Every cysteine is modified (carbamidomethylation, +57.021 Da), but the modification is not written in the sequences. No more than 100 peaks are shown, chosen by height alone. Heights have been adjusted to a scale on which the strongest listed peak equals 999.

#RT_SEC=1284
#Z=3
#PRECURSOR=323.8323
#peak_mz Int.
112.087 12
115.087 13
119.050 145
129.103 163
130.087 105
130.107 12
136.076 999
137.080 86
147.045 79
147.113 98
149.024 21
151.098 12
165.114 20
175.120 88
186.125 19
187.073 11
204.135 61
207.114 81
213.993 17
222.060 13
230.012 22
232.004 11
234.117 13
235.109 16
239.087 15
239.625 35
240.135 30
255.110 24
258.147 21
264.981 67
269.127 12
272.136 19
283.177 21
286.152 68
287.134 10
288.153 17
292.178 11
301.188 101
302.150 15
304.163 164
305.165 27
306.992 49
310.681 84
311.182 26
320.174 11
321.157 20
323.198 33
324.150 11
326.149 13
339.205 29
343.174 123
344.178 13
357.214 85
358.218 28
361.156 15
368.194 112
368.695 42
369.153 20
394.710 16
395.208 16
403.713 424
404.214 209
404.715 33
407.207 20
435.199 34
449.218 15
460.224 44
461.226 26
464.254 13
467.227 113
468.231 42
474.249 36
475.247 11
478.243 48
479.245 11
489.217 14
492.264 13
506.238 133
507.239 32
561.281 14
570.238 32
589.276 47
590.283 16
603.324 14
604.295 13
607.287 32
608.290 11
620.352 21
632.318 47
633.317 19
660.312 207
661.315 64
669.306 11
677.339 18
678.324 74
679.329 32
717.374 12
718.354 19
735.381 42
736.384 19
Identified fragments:
112.087,immonium R-NH3
129.103,y1-H2O
130.087,y1-NH3
130.107,y1-H2O 13C
136.076,immonium Y
137.080,immonium Y 13C
147.113,y1
151.098,y3²⁺
186.125,y2-H2O
187.073,internal AD
204.135,y2
207.114,a2
235.109,b2
272.136,internal DR
283.177,y3-H2O
292.178,internal RY-CO
301.188,y3
310.681,y5²⁺
311.182,y5²⁺ 13C
320.174,internal RY
326.149,b5-H2O²⁺
343.174,internal ADR
344.178,internal ADR 13C
368.194,y6²⁺
368.695,y6²⁺ 13C
394.710,y7-H2O²⁺
395.208,y7-H2O²⁺ 13C
403.713,y7²⁺
404.214,y7²⁺ 13C
404.715,y7²⁺ 13C2
435.199,internal DRY
464.254,y4
474.249,internal RYPG
478.243,a4
479.245,a4 13C
489.217,b4-NH3
506.238,b4
507.239,b4 13C
603.324,y5-NH3
620.352,y5
669.306,b5
717.374,y6-H2O
718.354,y6-NH3
735.381,y6
736.384,y6 13C
Suggested sequence: YADRYPGK [near certain]
Mods: none; Formula: C44H64N12O13; Monoisotopic mass: 968.4716 Da; Error: +3.6 ppm; Matched intensity: 61%; Bonds covered: 7 of 7; Source protein: Pancreatic triacylglycerol lipase (PNLIP, P16233); Position in protein: 327-334; Precursor neutral mass: 968.475 Da; Order not fixed by the main ion series: none

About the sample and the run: Source organism: Homo sapiens. Frag. method: HCD.